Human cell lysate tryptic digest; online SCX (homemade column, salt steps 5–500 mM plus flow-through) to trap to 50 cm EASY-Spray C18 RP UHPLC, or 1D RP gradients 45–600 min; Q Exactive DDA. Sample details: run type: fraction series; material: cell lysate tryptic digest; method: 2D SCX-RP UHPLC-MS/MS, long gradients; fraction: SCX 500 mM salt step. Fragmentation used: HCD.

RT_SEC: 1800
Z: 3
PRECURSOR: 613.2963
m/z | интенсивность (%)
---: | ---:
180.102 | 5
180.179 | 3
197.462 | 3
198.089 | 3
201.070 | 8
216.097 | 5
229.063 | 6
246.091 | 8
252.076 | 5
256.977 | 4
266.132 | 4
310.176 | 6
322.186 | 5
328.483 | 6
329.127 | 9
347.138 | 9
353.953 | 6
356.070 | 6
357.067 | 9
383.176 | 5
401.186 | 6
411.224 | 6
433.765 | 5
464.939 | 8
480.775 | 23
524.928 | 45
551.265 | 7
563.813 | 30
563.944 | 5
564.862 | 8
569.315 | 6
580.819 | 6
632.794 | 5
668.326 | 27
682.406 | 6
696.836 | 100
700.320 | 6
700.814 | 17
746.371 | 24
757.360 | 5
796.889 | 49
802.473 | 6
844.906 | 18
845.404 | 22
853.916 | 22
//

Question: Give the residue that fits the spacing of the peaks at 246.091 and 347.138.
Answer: Delta = 101.047; match: threonine (T) (residue mass 101.048).

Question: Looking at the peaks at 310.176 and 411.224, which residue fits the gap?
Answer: The gap is 101.048, which matches threonine (T), residue mass 101.048.

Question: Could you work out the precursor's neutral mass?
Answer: Computed: 1836.867 Da. Method: (m/z − 1.00728) × 3.

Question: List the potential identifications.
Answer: MNTVGPYHNRQETYK (confidence 0.99)

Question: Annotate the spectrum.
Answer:
- 310.176: y2
- 411.224: y3
- 668.326: y5
- 696.836: y11++
- 746.371: y12++
- 796.889: y13++
- 853.916: y14++
- 246.091: b2
- 347.138: b3
- 844.906: y14-H2O++
- 845.404: y14-NH3++
- 229.063: b2-NH3
- 329.127: b3-H2O
- 198.089: internal NT-H2O
- 216.097: internal NT

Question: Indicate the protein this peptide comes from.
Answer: Transmembrane 9 superfamily member 3 (TM9SF3, Q9HD45), residues 45 to 59.